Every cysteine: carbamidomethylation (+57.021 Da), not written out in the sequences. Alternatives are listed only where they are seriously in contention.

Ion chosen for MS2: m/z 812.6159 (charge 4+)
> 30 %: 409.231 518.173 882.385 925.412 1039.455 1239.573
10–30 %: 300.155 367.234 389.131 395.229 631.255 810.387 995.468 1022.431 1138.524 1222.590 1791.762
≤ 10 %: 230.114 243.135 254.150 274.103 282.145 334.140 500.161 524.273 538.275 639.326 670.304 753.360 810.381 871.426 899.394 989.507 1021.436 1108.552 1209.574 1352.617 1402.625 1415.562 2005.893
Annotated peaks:
- 243.135: internal-IE
- 274.103: internal-DAS
- 282.145: b3-H2O
- 300.155: b3
- 389.131: internal-DDAS
- 395.229: b4-H2O
- 409.231: y3
- 524.273: b5-H2O
- 538.275: y4
- 639.326: y5
- 753.360: y6
- 810.387: y7
- 925.412: y8
- 989.507: b9-H2O
- 1021.436: y9-H2O
- 1022.431: y9-NH3
- 1039.455: y9
- 1138.524: y10
- 1239.573: y11
- 1402.625: y12
Rank 1: EGLIELTHNYGTEDDASYTVNN[Deamidated]GNTEPHR
Match probability: 90%
Monoisotopic mass: 3246.4338 Da | Precursor error: +0.2 ppm | Share of listed intensity explained: 60% | Neutral mass: 3246.434 Da

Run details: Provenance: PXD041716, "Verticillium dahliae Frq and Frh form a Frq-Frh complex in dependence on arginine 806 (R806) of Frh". Sampled organism(s): Verticillium dahliae JR2. Experimental condition: strain: JR2; material: mycelium; medium: simulated xylem medium; time: 2 days; extract: GFP pull-down eluate. Enzyme used for proteolysis: trypsin. MS instrument: Q Exactive HF. Note that fragments of known charge are reported as if singly charged.